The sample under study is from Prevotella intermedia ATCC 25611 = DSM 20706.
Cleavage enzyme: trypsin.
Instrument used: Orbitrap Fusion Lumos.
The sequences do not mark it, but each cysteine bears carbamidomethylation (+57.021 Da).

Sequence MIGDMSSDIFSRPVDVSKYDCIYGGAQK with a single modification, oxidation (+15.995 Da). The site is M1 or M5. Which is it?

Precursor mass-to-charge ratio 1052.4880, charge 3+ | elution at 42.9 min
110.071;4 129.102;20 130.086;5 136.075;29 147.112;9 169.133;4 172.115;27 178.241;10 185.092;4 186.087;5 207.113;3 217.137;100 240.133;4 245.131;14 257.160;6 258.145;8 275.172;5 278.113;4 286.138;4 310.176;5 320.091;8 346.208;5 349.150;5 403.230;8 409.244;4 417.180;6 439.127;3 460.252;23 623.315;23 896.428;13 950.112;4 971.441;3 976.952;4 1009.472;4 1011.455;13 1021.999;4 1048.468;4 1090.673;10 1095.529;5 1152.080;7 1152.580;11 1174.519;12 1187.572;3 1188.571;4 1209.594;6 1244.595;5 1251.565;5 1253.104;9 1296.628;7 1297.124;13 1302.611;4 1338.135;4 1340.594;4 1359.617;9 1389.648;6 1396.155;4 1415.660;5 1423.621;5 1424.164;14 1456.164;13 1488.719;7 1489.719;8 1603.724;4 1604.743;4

The ions b2 at 245.131, b4 at 417.180 and y26^2 at 1456.164 fit M5 and not M1. The modified site is M5, giving MIGDM(+15.99)SSDIFSRPVDVSKYDCIYGGAQK.

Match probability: 99%
Peak assignments: a2 = 217.137, immonium Y = 136.075, y6 = 623.315, y5 = 460.252, y1-H2O = 129.102, b2 = 245.131, y26-CH4SO^2 = 1424.164, y9 = 1011.455, y26^2 = 1456.164, y8 = 896.428, y23^2 M+1 = 1297.124, y10 = 1174.519, y20^2 M+1 = 1152.580, y1 = 147.112, y22^2 = 1253.104, y2-NH3 = 258.145, y13 M+1 = 1489.719, internal-GDM(+15.99) = 320.091, y4 = 403.230, y20^2 = 1152.080, y13 = 1488.719, y23^2 = 1296.628, y21^2 = 1209.594, b4 = 417.180, y2-H2O = 257.160, y12 = 1389.648, internal-GGA = 186.087, y1-NH3 = 130.086, internal-YGGA = 349.150, y19^2 = 1095.529, y22-NH3^2 = 1244.595, y3 = 346.208, y2 = 275.172, y11 = 1302.611, y18^2 = 1021.999, y14 = 1603.724, internal-IGD = 286.138, internal-YGG = 278.113, internal-YDC = 439.127